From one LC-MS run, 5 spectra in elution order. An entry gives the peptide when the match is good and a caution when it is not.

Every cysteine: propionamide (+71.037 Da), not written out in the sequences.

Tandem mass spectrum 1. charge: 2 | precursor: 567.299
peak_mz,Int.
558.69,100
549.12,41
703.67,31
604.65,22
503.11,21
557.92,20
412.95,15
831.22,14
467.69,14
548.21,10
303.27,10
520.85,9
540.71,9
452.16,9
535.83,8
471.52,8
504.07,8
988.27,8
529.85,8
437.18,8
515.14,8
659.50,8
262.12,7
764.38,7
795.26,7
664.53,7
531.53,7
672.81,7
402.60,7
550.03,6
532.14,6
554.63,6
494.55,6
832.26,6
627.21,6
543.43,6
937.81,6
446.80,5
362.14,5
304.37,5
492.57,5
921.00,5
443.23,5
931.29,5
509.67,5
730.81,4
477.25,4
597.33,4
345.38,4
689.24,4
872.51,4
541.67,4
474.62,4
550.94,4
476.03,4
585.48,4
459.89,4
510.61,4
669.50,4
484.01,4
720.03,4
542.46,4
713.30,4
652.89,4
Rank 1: ETTVVWDRK - tentative, 55%
Fragment assignments:
  303.27 y2
  703.67 y5
  452.16 y7++
  503.11 y8++
  831.22 b7
  558.69 parent-H2O++
  832.26 b7 13C

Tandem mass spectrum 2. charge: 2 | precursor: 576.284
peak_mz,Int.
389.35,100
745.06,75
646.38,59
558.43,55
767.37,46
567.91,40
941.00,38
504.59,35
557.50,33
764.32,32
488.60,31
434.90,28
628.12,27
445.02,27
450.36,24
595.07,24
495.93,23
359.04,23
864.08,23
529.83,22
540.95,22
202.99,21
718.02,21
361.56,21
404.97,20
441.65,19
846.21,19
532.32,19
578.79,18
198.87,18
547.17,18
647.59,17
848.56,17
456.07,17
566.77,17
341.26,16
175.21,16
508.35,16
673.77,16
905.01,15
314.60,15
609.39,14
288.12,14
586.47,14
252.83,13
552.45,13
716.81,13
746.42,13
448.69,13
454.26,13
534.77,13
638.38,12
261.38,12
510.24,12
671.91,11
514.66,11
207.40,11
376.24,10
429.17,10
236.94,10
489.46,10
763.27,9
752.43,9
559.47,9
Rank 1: FIEDEETIR - doubtful, 25%
Fragment assignments:
  175.21 y1
  288.12 y2
  389.35 y3
  763.27 b6

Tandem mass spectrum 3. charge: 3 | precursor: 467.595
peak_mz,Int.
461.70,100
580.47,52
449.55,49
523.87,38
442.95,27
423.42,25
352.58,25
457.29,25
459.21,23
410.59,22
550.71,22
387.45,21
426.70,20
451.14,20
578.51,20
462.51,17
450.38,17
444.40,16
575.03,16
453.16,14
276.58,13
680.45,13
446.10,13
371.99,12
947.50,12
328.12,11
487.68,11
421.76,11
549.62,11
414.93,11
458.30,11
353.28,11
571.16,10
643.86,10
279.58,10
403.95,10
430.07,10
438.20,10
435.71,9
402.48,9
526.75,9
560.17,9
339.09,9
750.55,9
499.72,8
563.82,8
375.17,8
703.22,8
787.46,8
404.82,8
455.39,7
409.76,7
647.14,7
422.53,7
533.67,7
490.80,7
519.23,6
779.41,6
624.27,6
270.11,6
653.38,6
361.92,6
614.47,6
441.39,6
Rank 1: unknown

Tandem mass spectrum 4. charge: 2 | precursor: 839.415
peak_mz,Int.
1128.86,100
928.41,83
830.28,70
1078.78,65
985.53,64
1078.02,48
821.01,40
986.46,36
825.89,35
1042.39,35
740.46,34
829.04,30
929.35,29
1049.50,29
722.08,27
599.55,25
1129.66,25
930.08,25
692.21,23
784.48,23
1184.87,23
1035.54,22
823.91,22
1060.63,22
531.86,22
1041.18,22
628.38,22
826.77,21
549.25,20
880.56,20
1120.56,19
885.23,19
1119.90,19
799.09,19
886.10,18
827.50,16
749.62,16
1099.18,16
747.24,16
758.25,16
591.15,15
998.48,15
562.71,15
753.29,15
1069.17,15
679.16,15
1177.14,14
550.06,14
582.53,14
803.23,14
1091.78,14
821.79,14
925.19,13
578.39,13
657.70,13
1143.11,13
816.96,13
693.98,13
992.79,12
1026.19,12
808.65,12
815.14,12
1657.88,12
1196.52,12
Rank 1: no reliable match

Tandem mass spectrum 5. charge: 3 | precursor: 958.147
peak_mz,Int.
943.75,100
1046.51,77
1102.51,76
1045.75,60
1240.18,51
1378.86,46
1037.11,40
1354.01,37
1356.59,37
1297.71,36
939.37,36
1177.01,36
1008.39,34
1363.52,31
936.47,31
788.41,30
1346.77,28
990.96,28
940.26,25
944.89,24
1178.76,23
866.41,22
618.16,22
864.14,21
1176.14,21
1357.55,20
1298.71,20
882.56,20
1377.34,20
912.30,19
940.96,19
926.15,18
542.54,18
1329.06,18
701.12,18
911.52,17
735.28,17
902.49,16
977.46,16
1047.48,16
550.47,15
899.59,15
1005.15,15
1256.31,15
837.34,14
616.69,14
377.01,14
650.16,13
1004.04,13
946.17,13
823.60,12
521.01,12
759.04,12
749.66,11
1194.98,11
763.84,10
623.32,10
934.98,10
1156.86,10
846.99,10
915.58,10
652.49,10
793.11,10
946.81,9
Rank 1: not identified

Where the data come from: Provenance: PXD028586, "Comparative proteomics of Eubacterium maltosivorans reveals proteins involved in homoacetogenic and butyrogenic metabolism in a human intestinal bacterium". In terms of species, the sample is from Eubacterium maltosivorans. Recorded for this sample: material: cells; time: late exponential phase. The protease used was trypsin. The spectra come from LTQ Orbitrap, and fragmentation was by CID. Fragment m/z values are accurate only to about 0.5.